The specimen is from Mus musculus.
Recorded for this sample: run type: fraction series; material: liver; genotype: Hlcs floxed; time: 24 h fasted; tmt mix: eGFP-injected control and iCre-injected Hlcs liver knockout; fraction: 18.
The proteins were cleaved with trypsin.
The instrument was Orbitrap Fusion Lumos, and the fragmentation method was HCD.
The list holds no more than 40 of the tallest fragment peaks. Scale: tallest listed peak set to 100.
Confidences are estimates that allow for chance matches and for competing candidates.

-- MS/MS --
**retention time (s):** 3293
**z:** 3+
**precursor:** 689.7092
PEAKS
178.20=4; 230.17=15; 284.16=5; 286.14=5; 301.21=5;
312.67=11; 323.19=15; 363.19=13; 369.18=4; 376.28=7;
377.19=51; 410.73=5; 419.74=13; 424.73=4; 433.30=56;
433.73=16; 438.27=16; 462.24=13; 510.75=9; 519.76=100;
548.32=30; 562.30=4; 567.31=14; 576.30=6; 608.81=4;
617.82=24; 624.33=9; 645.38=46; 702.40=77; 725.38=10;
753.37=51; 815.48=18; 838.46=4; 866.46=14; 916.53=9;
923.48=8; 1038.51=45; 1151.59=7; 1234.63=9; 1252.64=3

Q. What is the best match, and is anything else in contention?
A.
- (tmt)-AHEGEIGDLTLGPDGK(tmt) | 0.99

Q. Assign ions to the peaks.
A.
376.28: y1
433.30: y2
548.32: y3
645.38: y4
323.19: y4^2+
702.40: y5
815.48: y6
916.53: y7
301.21: b1
438.27: b2
567.31: b3
284.16: b3^2+
624.33: b4
312.67: b4^2+
753.37: b5
377.19: b5^2+
866.46: b6
433.73: b6^2+
923.48: b7
462.24: b7^2+
1038.51: b8
519.76: b8^2+
1151.59: b9
576.30: b9^2+
1252.64: b10
424.73: b6-18^2+
510.75: b8-18^2+
1234.63: b10-18
617.82: b10-18^2+
725.38: a5
838.46: a6
286.14: int(IGD)
230.17: intact tag

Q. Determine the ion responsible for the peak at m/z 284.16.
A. m/z 284.16 represents b3^2+, namely the first 3 residues (AHE), charge 2+.